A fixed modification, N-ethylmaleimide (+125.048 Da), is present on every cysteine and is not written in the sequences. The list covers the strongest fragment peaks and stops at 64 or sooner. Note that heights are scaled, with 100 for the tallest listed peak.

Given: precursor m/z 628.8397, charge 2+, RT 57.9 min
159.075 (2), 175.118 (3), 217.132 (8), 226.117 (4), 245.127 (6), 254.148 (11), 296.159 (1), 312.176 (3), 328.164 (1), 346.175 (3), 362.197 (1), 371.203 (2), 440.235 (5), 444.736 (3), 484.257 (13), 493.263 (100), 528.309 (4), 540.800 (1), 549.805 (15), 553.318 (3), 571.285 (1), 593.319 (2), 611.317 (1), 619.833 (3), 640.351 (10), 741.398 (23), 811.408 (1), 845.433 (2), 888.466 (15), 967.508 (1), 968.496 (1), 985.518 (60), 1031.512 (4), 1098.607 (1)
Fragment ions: 175.12 is y1 +R, 312.18 is y2 +H, 440.24 is y3 +Q, 553.32 is y4 +I, 640.35 is y5 +S, 741.40 is y6 +T, 371.20 is y6 2+, 888.47 is y7 +F, 444.74 is y7 2+, 985.52 is y8 +P, 493.26 is y8 2+, 1098.61 is y9 +L, 549.81 is y9 2+, 593.32 is y10 2+ +S, 159.08 is b2 +AS, 362.20 is y6-H2O 2+, 967.51 is y8-H2O, 968.50 is y8-NH3, 484.26 is y8-H2O 2+, 540.80 is y9-H2O 2+, 254.15 is b3-H2O, 619.83 is precursor-H2O 2+, 217.13 is internal PF-CO, 245.13 is internal PF, 328.16 is internal PFT-H2O, 346.18 is internal PFT
Hits:
* ASLPFTSIQHR (almost certain, 99%)
Modified residues: none | Formula: C56H89N17O16 | Explained intensity: 94% | Backbone bonds with an ion: 10 of 10 | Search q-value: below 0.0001 | Protein match: Nuclear transport factor 2 (FGENESH: predicted gene_7.145, A0A061B070) | Protein's organism: Rhodotorula toruloides | Neutral mass: 1255.665 Da | Order not shown by the fragments: none

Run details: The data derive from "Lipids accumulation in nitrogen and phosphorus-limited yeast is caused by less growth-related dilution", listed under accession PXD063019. The study's record names Yarrowia lipolytica and Rhodotorula toruloides. Sample details: strain: IFO0880; material: cells; method: label-free data-dependent acquisition, Orbitrap Fusion Lumos. The digestion used trypsin. Frag. method: HCD.